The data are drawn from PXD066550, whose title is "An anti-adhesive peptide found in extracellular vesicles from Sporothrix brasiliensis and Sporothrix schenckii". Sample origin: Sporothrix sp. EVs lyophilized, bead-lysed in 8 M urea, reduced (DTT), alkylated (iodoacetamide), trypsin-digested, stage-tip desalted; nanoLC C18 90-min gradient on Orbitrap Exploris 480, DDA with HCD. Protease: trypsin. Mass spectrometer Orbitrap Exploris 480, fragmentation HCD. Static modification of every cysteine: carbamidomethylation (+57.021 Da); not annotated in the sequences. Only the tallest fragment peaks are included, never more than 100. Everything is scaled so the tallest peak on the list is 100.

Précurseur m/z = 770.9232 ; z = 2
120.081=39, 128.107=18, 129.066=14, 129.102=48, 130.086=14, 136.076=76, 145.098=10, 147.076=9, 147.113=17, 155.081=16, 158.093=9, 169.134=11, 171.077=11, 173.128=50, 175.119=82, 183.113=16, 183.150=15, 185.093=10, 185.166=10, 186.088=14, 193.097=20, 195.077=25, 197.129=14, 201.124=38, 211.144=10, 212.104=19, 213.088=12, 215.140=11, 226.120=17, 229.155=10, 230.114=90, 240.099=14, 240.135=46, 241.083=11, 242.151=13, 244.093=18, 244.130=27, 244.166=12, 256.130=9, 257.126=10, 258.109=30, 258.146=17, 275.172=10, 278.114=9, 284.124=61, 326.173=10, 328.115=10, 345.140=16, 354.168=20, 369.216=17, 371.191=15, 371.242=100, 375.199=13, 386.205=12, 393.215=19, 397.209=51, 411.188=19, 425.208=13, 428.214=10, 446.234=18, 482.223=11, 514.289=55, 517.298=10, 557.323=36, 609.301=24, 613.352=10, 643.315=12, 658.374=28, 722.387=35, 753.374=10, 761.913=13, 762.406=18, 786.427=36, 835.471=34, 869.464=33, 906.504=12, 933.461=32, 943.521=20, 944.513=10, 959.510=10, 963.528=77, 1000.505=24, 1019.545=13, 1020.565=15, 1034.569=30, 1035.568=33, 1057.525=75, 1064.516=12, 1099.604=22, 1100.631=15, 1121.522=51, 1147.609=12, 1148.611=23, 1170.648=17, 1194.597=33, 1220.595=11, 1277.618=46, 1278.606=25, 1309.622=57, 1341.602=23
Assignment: QELAGVNAQLLEQK
Match confidence: 0.99
Elemental formula: C66H113N19O23
Monoisotopic mass: 1539.8257 Da
Error: +4.0 ppm
Explained intensity: 17%
Bonds covered: 7 of 13
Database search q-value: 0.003
Explained peaks: 230.114 -> a2; 129.102 -> y1-H2O; 258.109 -> b2; 1099.604 -> y10; 354.168 -> b3-NH3; 943.521 -> y8; 762.406 -> p-NH3^2+; 147.113 -> y1; 258.146 -> y2-NH3; 1170.648 -> y11; 371.191 -> b3; 130.086 -> y1-NH3; 240.099 -> b2-H2O; 761.913 -> p-H2O^2+; 386.205 -> y3-H2O; 482.223 -> b5-NH3; 241.083 -> b2-NH3; 613.352 -> y5-NH3; 275.172 -> y2; 517.298 -> y4
Likely co-fragmented peptide: TQDCAGAILYAAER/2 at m/z 769.87, with 175.119 -> y1; 345.140 -> b3; 375.199 -> y3; 446.234 -> y4; 609.301 -> y5; 722.387 -> y6; 835.471 -> y7; 906.504 -> y8; 963.528 -> y9; 1034.569 -> y10; 1194.597 -> y11; 1309.622 -> y12